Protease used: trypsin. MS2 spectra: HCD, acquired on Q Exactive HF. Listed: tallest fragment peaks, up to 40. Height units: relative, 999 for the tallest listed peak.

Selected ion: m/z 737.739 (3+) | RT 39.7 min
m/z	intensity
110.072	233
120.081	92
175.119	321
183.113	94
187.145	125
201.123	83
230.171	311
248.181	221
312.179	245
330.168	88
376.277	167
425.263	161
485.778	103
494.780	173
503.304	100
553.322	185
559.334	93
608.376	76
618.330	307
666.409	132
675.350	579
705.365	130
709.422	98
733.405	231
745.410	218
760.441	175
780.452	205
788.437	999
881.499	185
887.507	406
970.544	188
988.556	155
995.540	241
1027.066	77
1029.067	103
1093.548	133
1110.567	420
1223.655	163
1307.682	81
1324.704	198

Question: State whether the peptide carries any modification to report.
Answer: Yes, list a TMT 6/10/11-plex tag on the N-terminus and deamidation on N4.

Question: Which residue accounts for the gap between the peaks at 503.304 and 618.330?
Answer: With a residue mass of 115.027, asparagine (N) with deamidation matches the gap of 115.026.

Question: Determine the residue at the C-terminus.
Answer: Arginine [R].

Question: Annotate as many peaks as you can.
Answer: 175.119 y1 +R, 312.179 y2 +H, 425.263 y3 +I, 553.322 y4 +Q, 666.409 y5 +L, 780.452 y6 +N, 881.499 y7 +T, 995.540 y8 +N, 1110.567 y9 +D, 1223.655 y10 +L, 1324.704 y11 +T, 503.304 b3 +(+229.16)-TAT, 618.330 b4 +N(+0.98), 675.350 b5 +G, 788.437 b6 +L, 887.507 b7 +V, 988.556 b8 +T, 1093.548 y9-NH3, 1307.682 y11-NH3, 970.544 b8-H2O, 760.441 a6, 183.113 internal-VT-H2O, 201.123 internal-VT, 330.168 internal-TLD, 110.072 immonium H, 230.171 cleaved tag

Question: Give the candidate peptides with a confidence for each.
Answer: (+229.16)-TATN(+0.98)GLVTLDNTNLQIHR
Conf.: firm

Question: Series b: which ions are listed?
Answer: b3, b4, b5, b6, b7 and b8.

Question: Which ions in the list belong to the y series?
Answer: y1, y2, y3, y4, y5, y6, y7, y8, y9, y10 and y11.

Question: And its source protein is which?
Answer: HECT domain E3 ubiquitin protein ligase 4 (Hectd4, A0A8I5ZZM0), residues 2928 to 2945.

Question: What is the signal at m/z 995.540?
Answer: The peak at m/z 995.540 belongs to y8, i.e. the last 8 residues (NTNLQIHR), charge 1+.